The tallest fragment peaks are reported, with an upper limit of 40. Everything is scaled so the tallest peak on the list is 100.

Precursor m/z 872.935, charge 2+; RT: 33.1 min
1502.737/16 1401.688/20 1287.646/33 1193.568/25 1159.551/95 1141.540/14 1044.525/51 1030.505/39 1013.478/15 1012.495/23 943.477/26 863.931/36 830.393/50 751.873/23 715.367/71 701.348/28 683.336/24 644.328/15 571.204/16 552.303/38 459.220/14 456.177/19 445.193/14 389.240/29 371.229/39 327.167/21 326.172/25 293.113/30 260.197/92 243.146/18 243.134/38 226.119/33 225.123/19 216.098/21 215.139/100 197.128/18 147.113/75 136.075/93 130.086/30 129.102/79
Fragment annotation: y1 +K = 147.11 | y2 +I = 260.20 | y3 +E = 389.24 | y4 +Y = 552.30 | y5 +Y = 715.37 | y6 +D = 830.39 | y7 +I = 943.48 | y8 +T = 1044.53 | y9 +D = 1159.55 | y10 +K = 1287.65 | y10++ = 644.33 | y11 +N = 1401.69 | y12 +T = 1502.74 | y12++ = 751.87 | b2 +EL = 243.13 | b6 = 701.35 | b9 +TID = 1030.51 | b10 +Y = 1193.57 | y1-H2O = 129.10 | y1-NH3 = 130.09 | y3-H2O = 371.23 | y9-H2O = 1141.54 | b2-H2O = 225.12 | b3-H2O = 326.17 | b6-H2O = 683.34 | b9-H2O = 1012.50 | b9-NH3 = 1013.48 | a2 = 215.14 | p-H2O++ = 863.93 | internal-TN = 216.10 | internal-NK = 243.15 | internal-YE = 293.11 | internal-DTID = 445.19 | internal-YYE = 456.18 | internal-TNKD = 459.22 | internal-DYYE = 571.20 | imm Y = 136.08
Best hit: ELTNKDTIDYYEIK
Probability correct: 0.99
Close rivals: n/a
Formula: C78H121N17O28
Calculated monoisotopic mass: 1743.8567 Da
Share of listed intensity explained: 95%
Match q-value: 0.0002
Peptide ends: one end was not made by the enzyme
Order not shown by the fragments: E1-L2

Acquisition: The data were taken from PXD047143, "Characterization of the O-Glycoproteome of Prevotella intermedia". The biological material was derived from Prevotella intermedia ATCC 25611 = DSM 20706. The enzyme used for digestion was trypsin. Recorded with HCD fragmentation (instrument: Orbitrap Fusion Lumos).